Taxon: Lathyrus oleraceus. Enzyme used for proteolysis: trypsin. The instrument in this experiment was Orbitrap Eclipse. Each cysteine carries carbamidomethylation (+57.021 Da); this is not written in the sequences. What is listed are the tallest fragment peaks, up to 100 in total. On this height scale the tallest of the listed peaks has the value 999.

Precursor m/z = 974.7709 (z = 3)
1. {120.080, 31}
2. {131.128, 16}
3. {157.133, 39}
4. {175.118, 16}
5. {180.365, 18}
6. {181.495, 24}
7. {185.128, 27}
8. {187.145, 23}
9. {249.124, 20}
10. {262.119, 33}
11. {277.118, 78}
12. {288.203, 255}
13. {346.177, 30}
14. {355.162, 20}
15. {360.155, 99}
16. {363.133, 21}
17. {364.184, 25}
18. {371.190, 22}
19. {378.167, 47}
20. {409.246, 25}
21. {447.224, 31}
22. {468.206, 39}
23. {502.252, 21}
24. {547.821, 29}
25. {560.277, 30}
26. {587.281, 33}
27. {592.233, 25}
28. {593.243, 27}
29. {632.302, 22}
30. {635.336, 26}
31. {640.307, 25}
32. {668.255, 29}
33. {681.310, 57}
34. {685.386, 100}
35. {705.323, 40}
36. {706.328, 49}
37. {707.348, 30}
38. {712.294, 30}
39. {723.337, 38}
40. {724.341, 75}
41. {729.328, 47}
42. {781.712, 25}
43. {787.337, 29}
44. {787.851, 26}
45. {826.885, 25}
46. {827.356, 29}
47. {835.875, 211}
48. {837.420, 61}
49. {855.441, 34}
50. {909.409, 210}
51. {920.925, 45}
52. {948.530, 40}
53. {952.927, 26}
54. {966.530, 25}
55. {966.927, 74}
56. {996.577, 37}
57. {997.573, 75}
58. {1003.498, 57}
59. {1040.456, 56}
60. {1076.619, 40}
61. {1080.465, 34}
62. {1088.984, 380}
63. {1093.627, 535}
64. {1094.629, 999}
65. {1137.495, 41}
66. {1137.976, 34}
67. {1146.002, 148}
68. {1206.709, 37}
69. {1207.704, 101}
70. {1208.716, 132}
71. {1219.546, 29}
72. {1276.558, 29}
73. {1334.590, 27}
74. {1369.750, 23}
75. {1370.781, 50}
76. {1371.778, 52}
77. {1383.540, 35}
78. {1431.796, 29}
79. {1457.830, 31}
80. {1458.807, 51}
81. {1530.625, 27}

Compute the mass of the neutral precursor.
With 1.00728 as the proton mass, (m/z − 1.00728) × 3 = 2921.291 Da.

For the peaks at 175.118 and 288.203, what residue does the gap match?
With a residue mass of 113.084, leucine or isoleucine (L/I) matches the gap of 113.085.

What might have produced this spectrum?
LAADNFNPFDFPPDNEDWREEDLR, 99%

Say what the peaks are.
175.118 [y1] | 288.203 [y2] | 1003.498 [y7] | 502.252 [y7^2] | 681.310 [y10^2] | 787.337 [y12^2] | 835.875 [y13^2] | 909.409 [y14^2] | 966.927 [y15^2] | 1040.456 [y16^2] | 1088.984 [y17^2] | 1146.002 [y18^2] | 1219.546 [y19^2] | 1276.558 [y20^2] | 185.128 [b2] | 371.190 [b4] | 632.302 [b6] | 827.356 [y13-17^2] | 1080.465 [y17-17^2] | 1137.495 [y18-17^2] | 468.206 [b5-17] | 729.328 [b7-17] | 157.133 [a2] | 360.155 [int(PFD)] | 668.255 [int(PPDNED)] | 120.080 [Imm-F]
Probably mixed in: FETLSYLPPLTPEQLAK/2 at m/z 974.03, with 277.118 [b2] | 378.167 [b3] | 685.386 [y6] | 996.577 [y9] | 1093.627 [y10] | 1206.709 [y11]